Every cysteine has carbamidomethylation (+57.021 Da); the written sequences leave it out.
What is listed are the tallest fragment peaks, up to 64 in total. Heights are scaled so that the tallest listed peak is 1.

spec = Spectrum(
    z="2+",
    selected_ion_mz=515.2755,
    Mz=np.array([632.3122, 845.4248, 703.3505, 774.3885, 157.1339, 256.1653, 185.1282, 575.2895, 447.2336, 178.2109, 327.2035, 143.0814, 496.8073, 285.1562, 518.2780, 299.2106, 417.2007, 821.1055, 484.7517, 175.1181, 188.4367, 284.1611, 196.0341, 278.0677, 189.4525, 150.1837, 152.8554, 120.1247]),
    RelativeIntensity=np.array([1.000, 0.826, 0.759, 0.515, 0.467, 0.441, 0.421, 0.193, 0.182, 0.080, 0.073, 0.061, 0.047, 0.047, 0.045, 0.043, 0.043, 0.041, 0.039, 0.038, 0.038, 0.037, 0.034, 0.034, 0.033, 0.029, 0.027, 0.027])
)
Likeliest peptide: AIAAAGGAGSGAR [99%]
Elemental formula: C41H72N16O15; Calculated monoisotopic mass: 1028.5363 Da; Precursor mass error: +0.1 ppm; Intensity explained: 90%; Cleavages seen: 8 of 12; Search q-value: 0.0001; Protein match: Hypoxia up-regulated protein 1 (LOC113508064, A0A7E5X2D5); Location: 358-370; Organism: Trichoplusia ni
Peak identities: 143.08 = internal AA; 157.13 = a2; 175.12 = y1; 185.13 = b2; 256.17 = b3; 299.21 = a4; 327.20 = b4; 447.23 = y5; 518.28 = y6; 575.29 = y7; 632.31 = y8; 703.35 = y9; 774.39 = y10; 845.42 = y11

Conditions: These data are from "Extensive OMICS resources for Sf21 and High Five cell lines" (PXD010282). The study's record names Spodoptera frugiperda and Trichoplusia ni. Experimental condition: strain: High Five; material: cells; extract: tryptic peptides, high pH reversed-phase prefractionated; method: MaxQuant Andromeda peak list, HCD FTMS. Protease for the digest: trypsin. Note that fragments of known charge are reported as if singly charged.